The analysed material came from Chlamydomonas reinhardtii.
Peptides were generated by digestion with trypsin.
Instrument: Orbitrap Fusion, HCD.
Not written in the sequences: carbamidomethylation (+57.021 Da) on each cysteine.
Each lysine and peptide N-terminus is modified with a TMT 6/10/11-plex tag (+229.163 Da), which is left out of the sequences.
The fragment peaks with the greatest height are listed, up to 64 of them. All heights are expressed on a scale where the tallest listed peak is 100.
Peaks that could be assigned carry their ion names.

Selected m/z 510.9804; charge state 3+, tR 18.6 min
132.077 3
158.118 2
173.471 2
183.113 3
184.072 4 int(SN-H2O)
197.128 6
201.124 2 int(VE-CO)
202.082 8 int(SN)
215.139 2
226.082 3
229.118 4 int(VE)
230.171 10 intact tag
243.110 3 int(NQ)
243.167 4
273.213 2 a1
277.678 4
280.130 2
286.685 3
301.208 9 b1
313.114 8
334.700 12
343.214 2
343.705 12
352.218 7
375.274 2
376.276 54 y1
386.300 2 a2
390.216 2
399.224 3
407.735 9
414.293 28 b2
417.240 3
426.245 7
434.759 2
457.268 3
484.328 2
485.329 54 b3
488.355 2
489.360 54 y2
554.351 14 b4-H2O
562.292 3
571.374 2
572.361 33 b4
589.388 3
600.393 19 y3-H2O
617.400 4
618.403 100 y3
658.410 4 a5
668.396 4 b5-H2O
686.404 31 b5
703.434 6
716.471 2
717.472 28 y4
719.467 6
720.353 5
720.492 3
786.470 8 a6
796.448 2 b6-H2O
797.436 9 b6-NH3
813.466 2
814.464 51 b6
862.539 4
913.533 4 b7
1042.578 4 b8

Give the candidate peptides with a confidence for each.
AIASNQVEIK
Estimated confidence: very high

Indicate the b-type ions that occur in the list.
b1, b2, b3, b4, b5, b6, b7 and b8.

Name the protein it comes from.
Uncharacterized protein (CHLRE_09g392867v5, A0A2K3DCH9), residues 2496 to 2505; it is shared, with other genes numbering 1.

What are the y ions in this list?
y1, y2, y3 and y4.

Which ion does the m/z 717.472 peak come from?
Ion y4 is the peak at m/z 717.472: the last 4 residues (VEIK), charge 1+.